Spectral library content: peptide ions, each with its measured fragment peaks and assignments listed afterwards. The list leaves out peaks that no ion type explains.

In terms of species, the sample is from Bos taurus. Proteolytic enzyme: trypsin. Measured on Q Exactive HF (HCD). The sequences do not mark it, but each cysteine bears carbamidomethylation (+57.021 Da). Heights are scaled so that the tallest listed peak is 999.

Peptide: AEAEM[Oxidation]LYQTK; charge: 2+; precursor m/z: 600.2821
173.092|999(a2) 201.087|880(b2)
129.102|744(y1-H2O) 244.132|525(a3)
147.113|446(y1) 539.282|321(y4)
248.161|288(y2) 935.483|268(y8-CH4SO)
999.489|232(y8) 652.369|224(y5)
799.401|205(y6) 735.408|163(y6-CH4SO)
358.208|159(y3-H2O) 136.075|140(Y immonium)
130.086|118(y1-NH3) 376.220|115(y3)
928.457|114(y7)
Est. probability: 99%

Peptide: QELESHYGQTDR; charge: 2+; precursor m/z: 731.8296
723.322|999(parent-NH3++) 110.072|659(H immonium)
739.336|569(y6) 963.426|491(y8)
175.119|478(y1) 722.826|425(parent-H2O++)
576.273|411(y5) 876.393|301(y7)
1092.464|293(y9) 1205.548|281(y10)
482.218|244(y8++) 258.110|216(b2)
230.114|182(a2) 240.098|174(b2-H2O)
603.275|163(y10++) 438.701|120(y7++)
217.082|120(internal-ES) 189.086|99(internal-ES-CO)
371.187|98(b3) 225.099|88(internal-SH)
354.161|83(b3-NH3) 707.300|79(b6-NH3)
391.186|77(y3) 546.736|74(y9++)
136.074|72(Y immonium) 945.414|65(y8-H2O)
207.088|64(internal-SH-H2O) 353.177|64(b3-H2O)
1271.525|57(b11-NH3) 569.250|56(b5-H2O)
241.082|51(b2-NH3) 870.369|51(b7-NH3)
Est. probability: 99%

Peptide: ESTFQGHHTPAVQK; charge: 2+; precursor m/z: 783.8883
258.145|999(y2-NH3) 542.331|838(y5)
275.172|823(y2) 774.878|797(parent-H2O++)
257.162|571(y2-H2O) 1292.593|543(b12)
1025.454|476(b9) 1007.452|451(b9-H2O)
974.524|391(y9) 924.406|368(b8)
300.120|368(b3-H2O) 780.441|292(y7)
787.324|283(b7) 710.832|255(b13++)
129.102|241(y1-H2O) 1274.581|227(b12-H2O)
597.271|222(b11++) 643.368|213(y6)
896.400|209(a8) 702.333|203(b13-NH3++)
147.113|193(y1) 646.798|191(b12++)
719.366|190(y13++) 1085.559|181(y10-NH3)
701.834|176(b13-H2O++) 675.850|161(y12++)
318.125|156(b3) 374.240|152(y3)
130.086|151(y1-NH3) 906.395|149(b8-H2O)
588.768|142(b11-NH3++) 120.081|105(F immonium)
Est. probability: 99%

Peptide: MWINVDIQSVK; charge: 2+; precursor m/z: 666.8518
290.133|999(a2) 318.127|683(b2)
902.494|522(y8) 1015.579|498(y9)
159.092|308(W immonium) 689.384|248(y6)
129.103|221(y1-H2O) 574.353|168(y5)
147.113|162(y1) 788.446|144(y7)
357.174|141(internal-DIQ) 461.272|133(y4)
442.232|108(internal-INVD) 130.085|83(y1-NH3)
333.213|73(y3) 1201.659|57(y10)
443.257|56(y4-H2O)
Est. probability: 99%